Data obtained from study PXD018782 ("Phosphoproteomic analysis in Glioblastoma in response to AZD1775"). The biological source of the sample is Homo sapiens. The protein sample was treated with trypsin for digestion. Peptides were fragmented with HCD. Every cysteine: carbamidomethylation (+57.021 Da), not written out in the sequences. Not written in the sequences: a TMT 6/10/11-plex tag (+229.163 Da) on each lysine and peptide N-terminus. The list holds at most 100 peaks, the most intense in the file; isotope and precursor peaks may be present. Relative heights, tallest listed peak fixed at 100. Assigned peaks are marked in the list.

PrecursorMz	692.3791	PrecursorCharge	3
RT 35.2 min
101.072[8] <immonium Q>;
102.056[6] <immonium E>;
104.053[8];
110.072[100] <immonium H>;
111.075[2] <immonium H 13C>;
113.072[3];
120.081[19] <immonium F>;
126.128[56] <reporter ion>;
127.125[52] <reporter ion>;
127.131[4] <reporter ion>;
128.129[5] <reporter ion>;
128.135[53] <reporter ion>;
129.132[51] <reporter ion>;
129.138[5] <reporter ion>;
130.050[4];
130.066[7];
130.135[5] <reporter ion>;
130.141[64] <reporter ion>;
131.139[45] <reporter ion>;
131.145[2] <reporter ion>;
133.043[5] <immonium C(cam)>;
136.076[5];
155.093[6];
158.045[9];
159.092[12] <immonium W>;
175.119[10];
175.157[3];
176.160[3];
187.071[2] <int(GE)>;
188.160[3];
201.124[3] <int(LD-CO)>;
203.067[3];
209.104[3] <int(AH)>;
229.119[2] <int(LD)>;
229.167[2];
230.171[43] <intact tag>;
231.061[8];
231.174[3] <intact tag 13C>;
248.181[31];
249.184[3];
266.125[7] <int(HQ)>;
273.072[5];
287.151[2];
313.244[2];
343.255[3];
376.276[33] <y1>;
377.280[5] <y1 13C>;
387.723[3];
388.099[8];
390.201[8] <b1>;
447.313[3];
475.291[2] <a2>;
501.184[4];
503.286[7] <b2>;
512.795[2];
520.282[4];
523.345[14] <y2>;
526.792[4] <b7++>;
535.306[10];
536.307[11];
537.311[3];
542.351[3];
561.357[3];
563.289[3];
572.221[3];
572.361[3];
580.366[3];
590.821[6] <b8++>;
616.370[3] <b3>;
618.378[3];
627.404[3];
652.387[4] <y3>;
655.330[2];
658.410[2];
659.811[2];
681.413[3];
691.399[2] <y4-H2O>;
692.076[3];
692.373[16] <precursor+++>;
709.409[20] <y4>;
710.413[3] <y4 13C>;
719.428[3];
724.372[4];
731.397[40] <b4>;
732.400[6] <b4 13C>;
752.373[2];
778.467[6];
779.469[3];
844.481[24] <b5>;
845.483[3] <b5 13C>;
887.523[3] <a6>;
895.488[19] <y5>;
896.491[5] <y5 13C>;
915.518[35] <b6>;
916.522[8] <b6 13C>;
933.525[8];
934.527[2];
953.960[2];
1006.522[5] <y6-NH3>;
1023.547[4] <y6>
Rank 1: CILDLAHQWGEFK
Assignment confidence: very strong, 99%
Mods: only the fixed ones
Monoisotopic mass: 2074.1076 Da
Cleavages seen: 12 of 12
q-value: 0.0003
From protein: Branched-chain-amino-acid aminotransferase, cytosolic (BCAT1, P54687)
Residues: 293-305